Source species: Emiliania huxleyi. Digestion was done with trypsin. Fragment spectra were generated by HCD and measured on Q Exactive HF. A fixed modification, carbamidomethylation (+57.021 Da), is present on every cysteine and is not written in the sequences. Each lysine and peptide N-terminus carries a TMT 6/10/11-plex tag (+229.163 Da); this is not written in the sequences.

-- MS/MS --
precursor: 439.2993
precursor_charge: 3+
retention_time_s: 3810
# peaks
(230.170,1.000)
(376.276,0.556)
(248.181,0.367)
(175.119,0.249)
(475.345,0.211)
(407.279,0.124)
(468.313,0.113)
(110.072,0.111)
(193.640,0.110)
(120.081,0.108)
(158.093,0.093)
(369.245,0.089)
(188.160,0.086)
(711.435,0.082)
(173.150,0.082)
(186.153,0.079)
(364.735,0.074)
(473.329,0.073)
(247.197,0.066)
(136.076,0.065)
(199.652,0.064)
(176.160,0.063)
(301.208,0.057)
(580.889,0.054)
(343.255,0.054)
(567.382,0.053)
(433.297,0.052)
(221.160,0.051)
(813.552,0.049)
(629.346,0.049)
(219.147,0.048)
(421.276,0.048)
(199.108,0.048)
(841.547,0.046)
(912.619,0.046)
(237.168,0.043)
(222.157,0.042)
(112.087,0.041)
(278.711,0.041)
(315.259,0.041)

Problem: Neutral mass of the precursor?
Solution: 1314.876 Da, where the mass equals 3 times (m/z − 1.00728).

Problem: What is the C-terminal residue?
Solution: K, that is, lysine.

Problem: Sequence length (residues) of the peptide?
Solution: The peptide has 8 residues.

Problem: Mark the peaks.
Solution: y1 +K = 376.28, y2 +V = 475.35, b1²⁺ +R = 193.64, b5²⁺ = 364.74, b6 +L = 841.55, b6²⁺ = 421.28, b2-NH3 = 468.31, b3-NH3 = 567.38, b5-NH3 = 711.44, a6 = 813.55, precursor-H2O³⁺ = 433.30, imm R-NH3 = 112.09, whole tag = 230.17

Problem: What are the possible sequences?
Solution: RVVSGLVK
Certainty: secure, 98%

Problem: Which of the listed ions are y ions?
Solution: y1 and y2.

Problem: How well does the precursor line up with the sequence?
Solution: Calculated m/z: 439.2990; error: +0.6 ppm.

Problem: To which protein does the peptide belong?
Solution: methionine--tRNA ligase (EMIHUDRAFT_417170, R1B615), residues 568 to 575; number of other genes with the same peptide: 3.

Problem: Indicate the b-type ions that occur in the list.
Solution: b1, b5 and b6.